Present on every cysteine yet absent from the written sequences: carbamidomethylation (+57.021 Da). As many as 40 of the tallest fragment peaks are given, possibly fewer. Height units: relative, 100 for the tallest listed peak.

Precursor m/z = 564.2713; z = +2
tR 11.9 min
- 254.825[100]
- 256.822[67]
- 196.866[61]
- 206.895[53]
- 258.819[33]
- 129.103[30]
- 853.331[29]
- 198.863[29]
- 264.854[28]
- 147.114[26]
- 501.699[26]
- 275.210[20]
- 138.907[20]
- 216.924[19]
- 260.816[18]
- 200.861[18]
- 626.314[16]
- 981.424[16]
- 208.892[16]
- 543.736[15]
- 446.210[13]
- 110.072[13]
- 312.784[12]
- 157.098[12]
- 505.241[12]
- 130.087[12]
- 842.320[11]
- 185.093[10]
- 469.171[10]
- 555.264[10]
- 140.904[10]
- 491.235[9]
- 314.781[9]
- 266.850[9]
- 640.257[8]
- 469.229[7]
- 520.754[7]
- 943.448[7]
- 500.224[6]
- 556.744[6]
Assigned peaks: 147.114: y1 +K, 275.210: y2 +K, 943.448: y9, 520.754: y10^2 +P, 185.093: b2 +SP, 853.331: b9, 981.424: b10 +K, 129.103: y1-H2O, 130.087: y1-NH3, 157.098: a2, 555.264: precursor-H2O^2
Assignment: SPAAQSSSDKK and a sodium ion in place of a proton (+21.982 Da), position not fixed by the fragments
Est. probability: 40%
Neutral mass: 1126.528 Da

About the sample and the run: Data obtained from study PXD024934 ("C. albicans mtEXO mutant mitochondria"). The sample under study is from Candida albicans. Proteins were subjected to digestion with trypsin. Fragment spectra were generated by HCD and measured on LTQ Orbitrap Elite.